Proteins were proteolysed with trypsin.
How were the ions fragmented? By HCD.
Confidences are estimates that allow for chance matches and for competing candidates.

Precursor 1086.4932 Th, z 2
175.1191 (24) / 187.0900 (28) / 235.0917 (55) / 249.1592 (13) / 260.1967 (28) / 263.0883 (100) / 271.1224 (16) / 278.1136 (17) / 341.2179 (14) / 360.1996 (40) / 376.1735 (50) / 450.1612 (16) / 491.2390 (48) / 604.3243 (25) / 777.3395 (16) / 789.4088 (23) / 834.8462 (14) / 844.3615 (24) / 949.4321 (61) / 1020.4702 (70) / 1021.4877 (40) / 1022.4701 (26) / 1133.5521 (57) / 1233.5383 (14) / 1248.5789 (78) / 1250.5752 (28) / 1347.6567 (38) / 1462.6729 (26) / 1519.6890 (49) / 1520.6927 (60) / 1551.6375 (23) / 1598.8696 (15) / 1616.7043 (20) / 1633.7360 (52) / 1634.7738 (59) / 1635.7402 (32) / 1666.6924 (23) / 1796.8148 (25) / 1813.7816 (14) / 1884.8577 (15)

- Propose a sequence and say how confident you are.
  MMLYNGDVDLAC[+57.0215]NALMGQR
Probability correct: 99%

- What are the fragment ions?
  y1 at 175.12, y3 at 360.20, y4 at 491.24, y5 at 604.32, y7 at 789.41, y8 at 949.43, y9 at 1020.47, y10 at 1133.55, y11 at 1248.58, y12 at 1347.66, y13 at 1462.67, y14 at 1519.69, y15 at 1633.74, y16 at 1796.81, b2 at 263.09, b3 at 376.17, y15-NH3 at 1616.70, b14-NH3 at 1551.64, a2 at 235.09, internal YN at 278.11, internal YNGD at 450.16, y14+i at 1520.69

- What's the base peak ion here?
  m/z 263.0883 is due to b2, that is, the first 2 residues (MM), charge 1+.

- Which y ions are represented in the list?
  y1, y3, y4, y5, y7, y8, y9, y10, y11, y12, y13, y14, y15 and y16.